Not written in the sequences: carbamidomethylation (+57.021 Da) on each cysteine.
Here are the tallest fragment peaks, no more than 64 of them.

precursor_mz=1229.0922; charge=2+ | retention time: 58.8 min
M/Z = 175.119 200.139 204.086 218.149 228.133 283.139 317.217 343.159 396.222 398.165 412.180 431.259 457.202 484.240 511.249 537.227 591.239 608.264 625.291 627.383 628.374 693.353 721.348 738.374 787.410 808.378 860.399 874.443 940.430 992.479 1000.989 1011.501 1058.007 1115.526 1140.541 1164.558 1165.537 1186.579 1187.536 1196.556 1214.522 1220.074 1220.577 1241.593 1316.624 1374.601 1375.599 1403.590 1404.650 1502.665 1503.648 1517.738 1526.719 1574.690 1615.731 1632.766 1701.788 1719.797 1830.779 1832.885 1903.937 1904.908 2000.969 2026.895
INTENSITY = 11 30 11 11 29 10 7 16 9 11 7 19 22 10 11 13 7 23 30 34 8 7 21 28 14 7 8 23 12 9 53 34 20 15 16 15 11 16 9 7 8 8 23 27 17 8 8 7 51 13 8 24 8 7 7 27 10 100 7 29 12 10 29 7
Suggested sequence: NIDNPAISDIYTEHSCPVNVAK (prob. 99%)
PTMs: only the fixed ones
Calculated mass: 2456.1642 Da
Error: +2.3 ppm
Share of listed intensity explained: 80%
Ions assigned: 1719.797 is y15; 1000.989 is y18^2; 1404.650 is y12; 1011.501 is y9; 627.383 is y6; 200.139 is a2; 625.291 is b6; 2000.969 is y18; 228.133 is b2; 1832.885 is y16; 738.374 is b7; 1241.593 is y11; 1632.766 is y14; 1517.738 is y13; 608.264 is b6-NH3; 1220.577 is precursor-NH3^2; 874.443 is y8; 457.202 is b4; 721.348 is b7-NH3; 1058.007 is y19^2; 431.259 is y4; 343.159 is b3; 1140.541 is y10; 1115.526 is y20^2; 787.410 is y7; 537.227 is b5-NH3; 940.430 is b9; 398.165 is int. DNPA; 218.149 is y2; 484.240 is int. PAISD; 283.139 is int. NPA; 1701.788 is y15-H2O; 396.222 is int. NPAI; 992.479 is y18-NH3^2; 860.399 is y15^2; 1220.074 is precursor-H2O^2; 1830.779 is b16; 317.217 is y3; 2026.895 is b18; 808.378 is b8-NH3; 1615.731 is y14-NH3

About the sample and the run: The specimen is from Nasonia vitripennis. The protein sample was treated with trypsin for digestion. MS used: Q Exactive HF.